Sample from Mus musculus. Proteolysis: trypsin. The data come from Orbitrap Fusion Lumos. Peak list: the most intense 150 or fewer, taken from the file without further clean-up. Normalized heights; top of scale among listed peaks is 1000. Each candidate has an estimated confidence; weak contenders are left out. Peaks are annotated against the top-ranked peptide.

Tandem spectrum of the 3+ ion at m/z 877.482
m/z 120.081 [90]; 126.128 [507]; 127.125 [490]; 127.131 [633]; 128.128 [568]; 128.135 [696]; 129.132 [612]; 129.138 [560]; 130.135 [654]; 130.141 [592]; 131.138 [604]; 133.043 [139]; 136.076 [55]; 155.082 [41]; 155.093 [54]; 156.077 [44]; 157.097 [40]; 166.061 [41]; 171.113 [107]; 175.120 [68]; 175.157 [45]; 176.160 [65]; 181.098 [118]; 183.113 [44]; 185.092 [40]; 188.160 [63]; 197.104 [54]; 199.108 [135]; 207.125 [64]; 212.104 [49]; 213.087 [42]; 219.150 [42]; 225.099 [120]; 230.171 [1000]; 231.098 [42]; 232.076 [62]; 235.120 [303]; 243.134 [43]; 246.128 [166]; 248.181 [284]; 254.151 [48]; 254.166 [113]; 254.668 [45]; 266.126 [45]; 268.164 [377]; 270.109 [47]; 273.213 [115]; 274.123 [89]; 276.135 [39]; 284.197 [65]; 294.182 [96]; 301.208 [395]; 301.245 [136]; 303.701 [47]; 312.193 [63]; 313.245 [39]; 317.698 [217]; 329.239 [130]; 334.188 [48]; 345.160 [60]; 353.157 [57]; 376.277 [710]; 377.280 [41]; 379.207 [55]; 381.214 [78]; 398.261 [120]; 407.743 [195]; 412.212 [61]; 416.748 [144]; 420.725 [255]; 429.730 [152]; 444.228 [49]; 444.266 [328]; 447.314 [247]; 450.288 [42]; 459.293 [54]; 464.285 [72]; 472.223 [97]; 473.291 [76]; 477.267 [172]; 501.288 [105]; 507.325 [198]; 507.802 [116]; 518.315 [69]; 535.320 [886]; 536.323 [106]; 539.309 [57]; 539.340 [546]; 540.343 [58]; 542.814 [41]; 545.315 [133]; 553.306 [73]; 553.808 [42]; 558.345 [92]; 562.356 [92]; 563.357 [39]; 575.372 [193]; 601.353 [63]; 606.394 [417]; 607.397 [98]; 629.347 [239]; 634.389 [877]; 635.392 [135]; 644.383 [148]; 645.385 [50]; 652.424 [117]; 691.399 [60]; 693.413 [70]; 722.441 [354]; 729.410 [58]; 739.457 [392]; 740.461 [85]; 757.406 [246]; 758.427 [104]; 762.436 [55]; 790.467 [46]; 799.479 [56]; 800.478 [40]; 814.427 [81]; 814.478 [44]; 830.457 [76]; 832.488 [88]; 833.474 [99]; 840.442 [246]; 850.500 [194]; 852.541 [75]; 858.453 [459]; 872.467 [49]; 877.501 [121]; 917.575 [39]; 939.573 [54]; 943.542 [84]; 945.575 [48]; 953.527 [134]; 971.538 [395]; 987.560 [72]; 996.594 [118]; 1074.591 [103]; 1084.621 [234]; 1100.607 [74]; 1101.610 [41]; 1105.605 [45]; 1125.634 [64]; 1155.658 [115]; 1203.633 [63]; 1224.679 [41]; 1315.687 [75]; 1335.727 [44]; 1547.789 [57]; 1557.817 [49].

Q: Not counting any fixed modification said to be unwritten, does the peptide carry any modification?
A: Yes. Reportable: a TMT 6/10/11-plex tag on the N-terminus, carbamidomethylation on C8 and a TMT 6/10/11-plex tag on K20.

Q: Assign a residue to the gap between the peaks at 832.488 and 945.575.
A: Peak-to-peak difference 113.087; matches leucine or isoleucine (L/I), residue mass 113.084.

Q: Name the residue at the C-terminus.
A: The residue is lysine (K).

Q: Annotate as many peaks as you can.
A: 376.277 y1, 539.340 y2, 652.424 y3, 739.457 y4, 852.541 y5, 939.573 y6, 996.594 y7, 1125.634 y8, 301.208 b1, 398.261 b2, 535.320 b3, 268.164 b3²⁺, 634.389 b4, 317.698 b4²⁺, 832.488 b6, 416.748 b6²⁺, 945.575 b7, 473.291 b7²⁺, 1105.605 b8, 553.306 b8²⁺, 814.478 b6-H2O, 407.743 b6-H2O²⁺, 464.285 b7-H2O²⁺, 273.213 a1, 507.325 a3, 606.394 a4, 917.575 a7, 294.182 int. PTI-H2O, 312.193 int. PTI, 334.188 int. PHV, 444.228 int. IC(+57.02)LG, 472.223 int. PTIC(+57.02), 133.043 Imm-C(cam), 136.076 Imm-Y, 230.171 tag ion, 126.128 tag reporter, 127.125 tag reporter, 127.131 tag reporter, 128.128 tag reporter, 128.135 tag reporter, 129.132 tag reporter, 129.138 tag reporter, 130.135 tag reporter, 130.141 tag reporter, 131.138 tag reporter, 377.280 y1 iso1, 536.323 b3 iso1, 540.343 y2 iso1, 553.808 b8²⁺ iso1, 607.397 a4 iso1, 635.392 b4 iso1, 740.461 y4 iso1

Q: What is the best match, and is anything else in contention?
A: (+229.16)-APHVPTIC(+57.02)LGTEEGSISIYK(+229.16), probability 99%
Probably mixed in: (+229.16)-VDGQQTIIAC(+57.02)IESHQFQAK(+229.16) (3+, m/z 877.81): 444.266 b2, 447.314 y2, 501.288 b3, 575.372 y3, 629.347 b4, 722.441 y4, 757.406 b5, 850.500 y5, 858.453 b6, 971.538 b7, 987.560 y6, 1074.591 y7, 1084.621 b8, 1155.658 b9, 1203.633 y8, 1315.687 b10, 1547.789 y11, 1557.817 b12